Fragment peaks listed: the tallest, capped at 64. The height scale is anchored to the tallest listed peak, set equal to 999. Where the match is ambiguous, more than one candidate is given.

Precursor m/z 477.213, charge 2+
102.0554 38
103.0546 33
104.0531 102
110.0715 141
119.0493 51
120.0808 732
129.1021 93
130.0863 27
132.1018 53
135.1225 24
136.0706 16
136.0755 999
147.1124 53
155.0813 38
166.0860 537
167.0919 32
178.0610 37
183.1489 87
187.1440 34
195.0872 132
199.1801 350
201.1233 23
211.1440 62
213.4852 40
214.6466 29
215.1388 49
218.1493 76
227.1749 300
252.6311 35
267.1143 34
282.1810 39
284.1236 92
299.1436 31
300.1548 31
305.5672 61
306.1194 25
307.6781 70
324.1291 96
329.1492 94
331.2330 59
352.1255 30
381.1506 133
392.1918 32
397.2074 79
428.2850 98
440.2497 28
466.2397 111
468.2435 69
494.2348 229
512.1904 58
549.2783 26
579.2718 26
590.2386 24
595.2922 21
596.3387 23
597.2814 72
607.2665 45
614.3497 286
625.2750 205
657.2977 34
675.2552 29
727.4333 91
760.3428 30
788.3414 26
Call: GHEGIMYF
Certainty: high, 99%
Modifications: none
Chemical formula: C44H60N10O12S
Matched intensity: 57%
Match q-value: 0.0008
Protein match: Myomesin-1 (Myom1, Q62234)
Location: 645-652
Measured neutral mass: 952.411 Da
Peptide ends: one end was not made by the enzyme
Order not shown by the fragments: G1-H2
Peaks accounted for:
102.0554	immonium E
104.0531	immonium M
110.0715	immonium H
120.0808	immonium F
136.0755	immonium Y
166.0860	y(1)
167.0919	a(2)
195.0872	b(2)
300.1548	int. EGI
306.1194	b(3)-H2O
324.1291	b(3)
329.1492	y(2)
381.1506	b(4)
466.2397	a(5)
494.2348	b(5)
597.2814	a(6)
607.2665	b(6)-H2O
625.2750	b(6)
760.3428	a(7)
788.3414	b(7)

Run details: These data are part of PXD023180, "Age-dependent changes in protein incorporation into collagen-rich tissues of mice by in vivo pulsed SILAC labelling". Sample origin: Mus musculus. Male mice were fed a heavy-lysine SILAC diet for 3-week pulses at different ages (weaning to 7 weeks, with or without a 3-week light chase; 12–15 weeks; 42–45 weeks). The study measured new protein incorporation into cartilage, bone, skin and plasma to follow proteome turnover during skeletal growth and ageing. Digestion: trypsin. Peptides were fragmented with HCD.